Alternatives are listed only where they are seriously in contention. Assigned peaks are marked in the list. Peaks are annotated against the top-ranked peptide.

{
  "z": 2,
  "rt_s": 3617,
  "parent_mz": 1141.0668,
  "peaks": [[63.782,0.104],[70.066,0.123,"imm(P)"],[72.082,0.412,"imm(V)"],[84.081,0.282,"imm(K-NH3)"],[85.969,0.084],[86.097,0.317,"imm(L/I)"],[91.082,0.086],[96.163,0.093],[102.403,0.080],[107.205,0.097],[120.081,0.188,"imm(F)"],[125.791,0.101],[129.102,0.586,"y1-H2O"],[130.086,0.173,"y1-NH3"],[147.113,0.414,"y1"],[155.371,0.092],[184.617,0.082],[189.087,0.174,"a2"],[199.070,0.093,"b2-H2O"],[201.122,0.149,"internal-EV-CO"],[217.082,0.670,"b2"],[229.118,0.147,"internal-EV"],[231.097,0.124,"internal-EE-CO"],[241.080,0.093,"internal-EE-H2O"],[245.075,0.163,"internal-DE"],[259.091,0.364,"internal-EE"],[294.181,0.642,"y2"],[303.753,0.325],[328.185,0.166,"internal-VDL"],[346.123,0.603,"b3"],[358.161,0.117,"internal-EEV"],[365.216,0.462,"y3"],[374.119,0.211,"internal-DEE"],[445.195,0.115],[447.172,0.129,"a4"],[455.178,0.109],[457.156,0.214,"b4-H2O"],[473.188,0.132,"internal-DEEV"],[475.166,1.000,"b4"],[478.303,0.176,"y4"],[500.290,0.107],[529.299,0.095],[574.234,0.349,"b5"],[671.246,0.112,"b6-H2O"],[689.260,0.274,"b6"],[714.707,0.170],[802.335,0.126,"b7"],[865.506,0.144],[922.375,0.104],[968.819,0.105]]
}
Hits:
1. TDEEVDLVADDSKPFAALAFK, secure, 99%
Elemental formula: C102H157N23O36
Calculated mass: 2280.1162 Da
Precursor error: +1.3 ppm
Bond coverage: 10 of 20
Precursor neutral mass: 2280.119 Da
Order not fixed by the main ion series: T1-D2, V8-A17

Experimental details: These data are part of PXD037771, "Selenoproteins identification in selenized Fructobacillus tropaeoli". The sample was prepared from Fructobacillus tropaeoli. The sample: strain: CRL 2034; material: cell-free extract; medium: MRSf; time: 24 h growth; extract: size-exclusion chromatography selenium peak fraction, trypsin digest. The digest was prepared with trypsin. Instrument = Q Exactive HF; fragmentation = HCD.